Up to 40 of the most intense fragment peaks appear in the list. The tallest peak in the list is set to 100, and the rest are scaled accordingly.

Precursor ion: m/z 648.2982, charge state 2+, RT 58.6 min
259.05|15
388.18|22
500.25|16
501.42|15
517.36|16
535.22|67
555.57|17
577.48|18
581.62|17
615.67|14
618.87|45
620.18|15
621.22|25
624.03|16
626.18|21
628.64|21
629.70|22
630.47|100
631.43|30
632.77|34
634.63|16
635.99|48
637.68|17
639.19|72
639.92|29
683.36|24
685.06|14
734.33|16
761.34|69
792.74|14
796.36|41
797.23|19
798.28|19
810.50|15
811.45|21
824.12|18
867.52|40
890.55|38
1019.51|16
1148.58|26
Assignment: IIEEYLEEEE
Reliability: almost certain
Mods: none | Theoretical neutral mass: 1294.5816 Da | Error: +0.2 ppm | Share of listed intensity explained: 31% | Backbone bonds with an ion: 5 of 9 | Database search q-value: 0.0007 | Order taken from the database: I1-E4, Y5-L6
Peak assignments:
precursor-18^2+: 639.19
b6: 761.34
y4: 535.22
b7: 890.55
b9: 1148.58
y3-18: 388.18
y6: 811.45
b8: 1019.51
y2-18: 259.05

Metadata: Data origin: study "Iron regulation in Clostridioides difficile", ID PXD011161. This one is from Clostridioides difficile 050-P50-2011. Conditions of this sample: material: cells (cytoplasmic proteome); genotype: wild type; treatment: low iron; dose: 0.2 µM iron; time: exponential growth phase; medium: Clostridium difficile minimal medium (CDMM). Enzyme used for proteolysis: trypsin. The instrument in this experiment was LTQ Orbitrap Elite; ions were fragmented by CID. The fragment scans are low resolution (about ±0.5 m/z).